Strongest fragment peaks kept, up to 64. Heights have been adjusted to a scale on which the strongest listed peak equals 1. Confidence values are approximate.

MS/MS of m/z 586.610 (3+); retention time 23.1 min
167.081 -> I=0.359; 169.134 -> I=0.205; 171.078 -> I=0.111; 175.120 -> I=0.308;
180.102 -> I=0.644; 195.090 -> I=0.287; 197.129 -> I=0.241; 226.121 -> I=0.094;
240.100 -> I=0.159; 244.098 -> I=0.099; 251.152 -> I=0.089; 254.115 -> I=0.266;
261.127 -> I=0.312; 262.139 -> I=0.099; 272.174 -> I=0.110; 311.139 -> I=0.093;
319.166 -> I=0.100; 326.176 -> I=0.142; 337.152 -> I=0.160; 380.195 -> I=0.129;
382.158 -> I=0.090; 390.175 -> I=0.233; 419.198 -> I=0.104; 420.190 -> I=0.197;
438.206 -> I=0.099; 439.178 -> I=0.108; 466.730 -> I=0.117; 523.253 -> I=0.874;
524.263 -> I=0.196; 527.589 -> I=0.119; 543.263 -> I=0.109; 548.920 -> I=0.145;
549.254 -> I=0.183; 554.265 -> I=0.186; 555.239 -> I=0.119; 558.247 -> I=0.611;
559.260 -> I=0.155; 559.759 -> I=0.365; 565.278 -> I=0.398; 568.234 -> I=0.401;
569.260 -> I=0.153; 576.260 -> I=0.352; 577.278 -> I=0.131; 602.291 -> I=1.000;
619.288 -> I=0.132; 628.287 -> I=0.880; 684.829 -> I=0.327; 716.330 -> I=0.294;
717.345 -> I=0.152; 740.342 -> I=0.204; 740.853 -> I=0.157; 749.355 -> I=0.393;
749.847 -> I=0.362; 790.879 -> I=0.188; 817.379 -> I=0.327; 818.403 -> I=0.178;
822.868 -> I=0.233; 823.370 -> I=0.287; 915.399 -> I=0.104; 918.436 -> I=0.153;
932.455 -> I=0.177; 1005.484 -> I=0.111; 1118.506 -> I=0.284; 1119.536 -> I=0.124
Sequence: LM(+15.99)ELHGEGGGGKGEAGDK [near certain, 99%]
Mods: oxidation on M2
Molecular formula: C71H116N22O28S
Theoretical neutral mass: 1756.8050 Da
Explained intensity: 40%
Cleavages seen: 11 of 17
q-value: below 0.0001
From protein: Small ribosomal subunit protein eS1 (Q64FN2)
Species: Bombyx mori
Observed mass: 1756.808 Da
Ions assigned: y2 +DK 262.14; y3 +G 319.17; y6 +GEA 576.26; y9 +GGK 818.40; y10++ +G 438.21; y11 +G 932.46; y11++ 466.73; y13 +GE 1118.51; y13++ 559.76; y14++ +H 628.29; y15++ +L 684.83; y16++ +E 749.36; y17++ +M(+15.99) 822.87; b2 +LM(+15.99) 261.13; b3 +E 390.18; y6-H2O 558.25; y11-NH3 915.40; y14-H2O++ 619.29; b2-CH4SO 197.13; b16-NH3++ 740.34; precursor-CH4SO+++ 565.28; int(ELH) 380.20; y17++ isotope 823.37

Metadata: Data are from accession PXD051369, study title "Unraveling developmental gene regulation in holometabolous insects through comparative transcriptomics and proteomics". Sample from Bombyx mori. Conditions of this sample: material: whole animal; time: pupa, day 3 post-pupation; stage: pupa. The protease here was trypsin. Data were collected with HCD fragmentation on Orbitrap Exploris 480.